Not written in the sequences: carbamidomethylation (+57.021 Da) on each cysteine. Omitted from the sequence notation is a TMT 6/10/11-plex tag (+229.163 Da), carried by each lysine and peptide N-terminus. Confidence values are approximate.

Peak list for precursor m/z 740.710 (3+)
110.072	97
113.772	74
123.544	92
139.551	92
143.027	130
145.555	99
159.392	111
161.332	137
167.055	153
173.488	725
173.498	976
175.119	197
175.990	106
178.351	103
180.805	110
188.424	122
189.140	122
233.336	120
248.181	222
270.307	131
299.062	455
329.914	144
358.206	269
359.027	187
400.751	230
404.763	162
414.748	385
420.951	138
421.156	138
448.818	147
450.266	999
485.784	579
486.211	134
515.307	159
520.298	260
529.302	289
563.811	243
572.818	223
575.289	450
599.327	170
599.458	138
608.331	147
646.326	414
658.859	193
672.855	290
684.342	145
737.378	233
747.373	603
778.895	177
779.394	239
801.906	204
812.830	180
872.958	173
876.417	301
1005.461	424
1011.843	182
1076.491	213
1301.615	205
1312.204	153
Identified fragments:
175.119 y1
575.289 y6
646.326 y7
747.373 y8
876.417 y9
1005.461 y10
1076.491 y11
358.206 b5^2
414.748 b6^2
450.266 b7^2
485.784 b8^2
529.302 b9^2
572.818 b10^2
608.331 b11^2
672.855 b12^2
737.378 b13^2
520.298 b9-H2O^2
563.811 b10-H2O^2
599.327 b11-H2O^2
778.895 b14-H2O^2
779.394 b14-NH3^2
Top hit: RAGNSLAASSAEETAGSAQGR
Certainty: almost certain
Runners-up: none found
Modified residues: only the fixed ones
Calculated mass: 2219.1093 Da
Bond coverage: 12 of 20
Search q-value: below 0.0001

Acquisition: Origin (species): Sus scrofa domesticus. Conditions of this sample: strain: Large White; material: myocardial tissue. For digestion, trypsin was used. The mass spectrometer used was Orbitrap Fusion, with HCD as the fragmentation method.